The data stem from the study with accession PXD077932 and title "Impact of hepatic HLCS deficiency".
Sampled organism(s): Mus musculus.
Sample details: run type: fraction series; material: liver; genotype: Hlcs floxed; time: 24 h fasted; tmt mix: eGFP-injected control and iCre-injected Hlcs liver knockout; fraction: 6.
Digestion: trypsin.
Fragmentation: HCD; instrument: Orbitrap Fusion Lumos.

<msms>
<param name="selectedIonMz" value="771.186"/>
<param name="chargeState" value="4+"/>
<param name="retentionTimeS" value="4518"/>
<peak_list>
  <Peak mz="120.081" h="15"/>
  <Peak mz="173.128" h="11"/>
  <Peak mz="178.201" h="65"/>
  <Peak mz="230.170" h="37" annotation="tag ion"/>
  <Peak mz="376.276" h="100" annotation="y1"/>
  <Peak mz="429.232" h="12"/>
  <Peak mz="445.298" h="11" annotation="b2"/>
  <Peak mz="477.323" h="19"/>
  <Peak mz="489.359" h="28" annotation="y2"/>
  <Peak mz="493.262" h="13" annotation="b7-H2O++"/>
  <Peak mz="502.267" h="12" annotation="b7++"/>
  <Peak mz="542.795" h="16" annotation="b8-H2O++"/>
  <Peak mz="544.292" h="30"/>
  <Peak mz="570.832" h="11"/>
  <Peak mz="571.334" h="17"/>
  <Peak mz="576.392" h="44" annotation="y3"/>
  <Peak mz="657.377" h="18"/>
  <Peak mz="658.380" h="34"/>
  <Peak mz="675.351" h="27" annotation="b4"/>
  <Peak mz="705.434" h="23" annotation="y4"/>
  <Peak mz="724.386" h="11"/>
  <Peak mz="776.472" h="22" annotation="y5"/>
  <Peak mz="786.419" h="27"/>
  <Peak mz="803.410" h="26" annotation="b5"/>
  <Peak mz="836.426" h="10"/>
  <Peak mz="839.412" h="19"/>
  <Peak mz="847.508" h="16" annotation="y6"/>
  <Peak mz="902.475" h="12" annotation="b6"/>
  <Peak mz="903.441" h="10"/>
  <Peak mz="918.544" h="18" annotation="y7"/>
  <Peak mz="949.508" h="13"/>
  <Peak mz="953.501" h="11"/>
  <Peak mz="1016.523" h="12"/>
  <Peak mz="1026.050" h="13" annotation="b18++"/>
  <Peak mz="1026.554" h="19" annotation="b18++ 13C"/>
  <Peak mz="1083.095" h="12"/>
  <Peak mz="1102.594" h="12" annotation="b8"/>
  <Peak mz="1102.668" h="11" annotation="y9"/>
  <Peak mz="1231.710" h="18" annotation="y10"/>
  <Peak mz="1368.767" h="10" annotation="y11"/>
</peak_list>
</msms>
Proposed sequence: SK(+229.16)DDQVTVIGAGVTLHEALAAAESLK(+229.16)
Reliability: confident
Elemental formula: C129[13C]8H231N33[15N]2O44 | Intensity explained: 58% | Backbone bonds with an ion: 17 of 25 | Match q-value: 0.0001 | Precursor neutral mass: 3080.715 Da | Order taken from the database: S1-K2, I9-L15